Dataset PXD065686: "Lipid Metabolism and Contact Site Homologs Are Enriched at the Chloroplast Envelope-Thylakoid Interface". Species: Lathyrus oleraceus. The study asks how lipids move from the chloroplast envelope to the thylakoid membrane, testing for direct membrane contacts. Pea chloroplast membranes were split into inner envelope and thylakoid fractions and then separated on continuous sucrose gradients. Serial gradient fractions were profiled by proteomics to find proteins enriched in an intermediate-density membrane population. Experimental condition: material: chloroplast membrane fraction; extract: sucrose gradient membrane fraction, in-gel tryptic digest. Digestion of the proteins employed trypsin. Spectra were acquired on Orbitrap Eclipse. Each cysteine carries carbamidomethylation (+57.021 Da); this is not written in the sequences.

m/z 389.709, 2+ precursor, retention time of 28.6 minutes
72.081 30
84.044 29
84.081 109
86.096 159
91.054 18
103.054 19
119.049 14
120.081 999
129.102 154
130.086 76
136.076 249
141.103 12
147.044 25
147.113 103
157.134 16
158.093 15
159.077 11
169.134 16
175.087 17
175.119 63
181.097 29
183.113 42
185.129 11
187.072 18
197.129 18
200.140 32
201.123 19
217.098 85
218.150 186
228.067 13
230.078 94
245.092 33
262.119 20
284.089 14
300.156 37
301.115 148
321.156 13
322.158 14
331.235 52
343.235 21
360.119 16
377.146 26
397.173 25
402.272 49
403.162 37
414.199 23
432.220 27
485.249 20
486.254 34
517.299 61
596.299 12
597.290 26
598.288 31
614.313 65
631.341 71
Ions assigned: 84.081 imm. K-NH3 | 86.096 imm. L/I | 120.081 imm. F | 129.102 y1-H2O | 130.086 y1-NH3 | 147.113 y1 | 157.134 internal AI-CO | 159.077 internal DA-CO | 185.129 internal AI | 187.072 internal DA | 200.140 y2-H2O | 201.123 y2-NH3 | 218.150 y2 | 230.078 internal ND | 245.092 b2-NH3 | 262.119 b2 | 300.156 internal DAI | 301.115 internal NDA | 331.235 y3 | 360.119 b3-NH3 | 377.146 b3 | 402.272 y4 | 414.199 internal NDAI | 517.299 y5 | 614.313 y6-NH3 | 631.341 y6
Potential peptides:
1. FNDAIAK: 0.95
Mods: none
Calculated mass: 777.4021 Da
Matched intensity: 73%
Cleavages seen: 6 of 6
Precursor neutral mass: 777.403 Da